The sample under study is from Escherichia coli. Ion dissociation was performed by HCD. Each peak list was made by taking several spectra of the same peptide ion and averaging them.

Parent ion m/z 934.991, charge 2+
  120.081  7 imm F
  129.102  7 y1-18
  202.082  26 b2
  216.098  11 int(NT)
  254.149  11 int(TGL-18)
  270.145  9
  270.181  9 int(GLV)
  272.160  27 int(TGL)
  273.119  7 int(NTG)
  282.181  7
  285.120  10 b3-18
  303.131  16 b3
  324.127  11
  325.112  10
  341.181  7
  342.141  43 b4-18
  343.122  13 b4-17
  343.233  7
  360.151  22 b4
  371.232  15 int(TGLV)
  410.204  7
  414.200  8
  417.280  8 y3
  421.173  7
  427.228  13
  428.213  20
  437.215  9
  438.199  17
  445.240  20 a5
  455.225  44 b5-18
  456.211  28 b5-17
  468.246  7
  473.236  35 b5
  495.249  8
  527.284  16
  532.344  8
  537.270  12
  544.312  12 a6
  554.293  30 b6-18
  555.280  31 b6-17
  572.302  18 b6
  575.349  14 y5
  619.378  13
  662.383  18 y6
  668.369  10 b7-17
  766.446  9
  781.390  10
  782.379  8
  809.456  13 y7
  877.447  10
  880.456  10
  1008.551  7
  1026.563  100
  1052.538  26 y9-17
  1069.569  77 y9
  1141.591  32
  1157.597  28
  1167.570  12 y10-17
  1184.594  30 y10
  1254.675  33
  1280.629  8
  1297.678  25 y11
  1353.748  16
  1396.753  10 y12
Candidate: SNTGLVIDPYFSGTK[Carbamyl]VK
Est. probability: 0.90
Alternative assignments: SNTGLVIDPYFSGTKVK[Carbamyl] (prob. 0.10)
Mods: carbamylation on K15; Theoretical neutral mass: 1867.9680 Da; Intensity explained: 59%; Residues the ladder does not order: S1-N2, P9-Y10, G13-T14, K15-K17